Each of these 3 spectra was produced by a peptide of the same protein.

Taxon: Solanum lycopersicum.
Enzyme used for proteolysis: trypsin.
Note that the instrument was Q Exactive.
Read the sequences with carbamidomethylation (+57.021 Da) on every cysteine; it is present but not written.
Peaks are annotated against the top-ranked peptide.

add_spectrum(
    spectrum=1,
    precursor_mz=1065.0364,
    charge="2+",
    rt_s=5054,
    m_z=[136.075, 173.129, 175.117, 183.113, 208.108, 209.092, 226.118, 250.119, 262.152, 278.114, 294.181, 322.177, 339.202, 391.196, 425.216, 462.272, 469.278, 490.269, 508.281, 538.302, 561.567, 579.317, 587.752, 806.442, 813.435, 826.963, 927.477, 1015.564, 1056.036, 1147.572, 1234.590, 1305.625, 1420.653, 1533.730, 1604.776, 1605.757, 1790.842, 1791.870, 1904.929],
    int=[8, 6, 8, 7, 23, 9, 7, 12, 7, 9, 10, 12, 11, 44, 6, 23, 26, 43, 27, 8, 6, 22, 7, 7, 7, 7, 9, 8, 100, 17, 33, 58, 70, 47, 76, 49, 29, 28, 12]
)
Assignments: 175.117 (y1), 262.152 (y2), 425.216 (y3), 538.302 (y4), 813.435 (y6), 927.477 (y7), 1147.572 (y9), 1234.590 (y10), 1305.625 (y11), 1420.653 (y12), 1533.730 (y13), 1604.776 (y14), 1790.842 (y16), 226.118 (b2), 339.202 (b3), 208.108 (b2-H2O), 209.092 (b2-NH3), 322.177 (b3-NH3), 508.281 (b5-NH3), 579.317 (b6-NH3), 806.442 (b8-H2O), 1056.036 (prec-H2O++), 250.119 (int(YN-CO)), 278.114 (int(YN)), 136.075 (immonium Y)
Candidate: QPISVAIDASGYNFQLYSR [0.99]

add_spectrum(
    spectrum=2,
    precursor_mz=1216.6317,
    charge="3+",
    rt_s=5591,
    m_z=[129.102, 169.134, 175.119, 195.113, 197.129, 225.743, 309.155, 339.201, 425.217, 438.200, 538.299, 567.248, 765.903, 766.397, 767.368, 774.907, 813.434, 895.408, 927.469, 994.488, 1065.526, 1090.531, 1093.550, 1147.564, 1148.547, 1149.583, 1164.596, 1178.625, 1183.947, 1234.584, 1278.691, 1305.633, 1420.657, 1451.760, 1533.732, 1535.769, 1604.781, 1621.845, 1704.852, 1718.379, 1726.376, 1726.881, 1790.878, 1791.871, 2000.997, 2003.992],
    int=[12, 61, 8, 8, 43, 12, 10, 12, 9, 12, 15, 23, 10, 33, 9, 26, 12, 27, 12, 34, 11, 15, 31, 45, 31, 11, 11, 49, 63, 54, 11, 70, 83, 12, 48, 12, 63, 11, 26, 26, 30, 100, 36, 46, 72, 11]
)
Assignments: 175.119 (y1), 425.217 (y3), 538.299 (y4), 813.434 (y6), 927.469 (y7), 1090.531 (y8), 1147.564 (y9), 1234.584 (y10), 1305.633 (y11), 1420.657 (y12), 1533.732 (y13), 767.368 (y13++), 1604.781 (y14), 1790.878 (y16), 2000.997 (y18), 1726.376 (y31++), 197.129 (b2), 994.488 (b9), 1093.550 (b10), 1164.596 (b11), 169.134 (a2), 195.113 (int(PP)), 309.155 (int(PPN)), 339.201 (int(QPI)), 438.200 (int(PPNE)), 1726.881 (y31++ 13C), 1791.871 (y16 13C)
Candidate: VPPNEESLQVAINKQPISVAIDASGYNFQLYSR [0.99]

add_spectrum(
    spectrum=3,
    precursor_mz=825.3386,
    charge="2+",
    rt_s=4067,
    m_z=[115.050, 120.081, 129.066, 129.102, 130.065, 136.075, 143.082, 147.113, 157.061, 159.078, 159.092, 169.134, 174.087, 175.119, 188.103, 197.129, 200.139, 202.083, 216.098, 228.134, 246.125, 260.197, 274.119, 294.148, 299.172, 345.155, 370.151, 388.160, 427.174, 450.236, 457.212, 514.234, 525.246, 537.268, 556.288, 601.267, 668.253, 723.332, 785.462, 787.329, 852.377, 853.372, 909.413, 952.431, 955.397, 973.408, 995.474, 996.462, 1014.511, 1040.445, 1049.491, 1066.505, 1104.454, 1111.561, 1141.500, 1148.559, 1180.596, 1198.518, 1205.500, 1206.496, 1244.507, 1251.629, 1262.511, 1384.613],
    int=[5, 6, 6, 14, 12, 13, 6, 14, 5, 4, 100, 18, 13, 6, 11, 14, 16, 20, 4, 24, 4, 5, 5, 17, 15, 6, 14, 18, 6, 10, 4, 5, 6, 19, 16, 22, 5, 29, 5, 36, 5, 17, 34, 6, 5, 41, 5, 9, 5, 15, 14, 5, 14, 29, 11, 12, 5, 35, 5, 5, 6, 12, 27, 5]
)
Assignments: 147.113 (y1), 294.148 (y2), 457.212 (y3), 514.234 (y4), 601.267 (y5), 787.329 (y7), 973.408 (y8), 1104.454 (y9), 1205.500 (y10), 1262.511 (y11), 202.083 (b2), 388.160 (b3), 129.102 (y1-H2O), 450.236 (y4-CH4SO), 537.268 (y5-CH4SO), 723.332 (y7-CH4SO), 909.413 (y8-CH4SO), 955.397 (y8-H2O), 1040.445 (y9-CH4SO), 1141.500 (y10-CH4SO), 1198.518 (y11-CH4SO), 1244.507 (y11-H2O), 370.151 (b3-H2O), 427.174 (b4-H2O), 174.087 (a2), 159.078 (int(GT)), 246.125 (int(SW-CO)), 274.119 (int(SW)), 345.155 (int(WGT)), 136.075 (immonium Y), 159.092 (immonium W), 1206.496 (y10 13C)
Candidate: NSWGTMWGESGYM[Oxidation]K [0.99]

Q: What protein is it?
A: Cysteine protease (LOC101257785, A0A3Q7HEI9).

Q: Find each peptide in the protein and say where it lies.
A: VPPNEESLQVAINKQPISVAIDASGYNFQLYSR (235-267), QPISVAIDASGYNFQLYSR (249-267), NSWGTMWGESGYMK (302-315).

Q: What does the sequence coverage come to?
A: 47/342 residues (14%).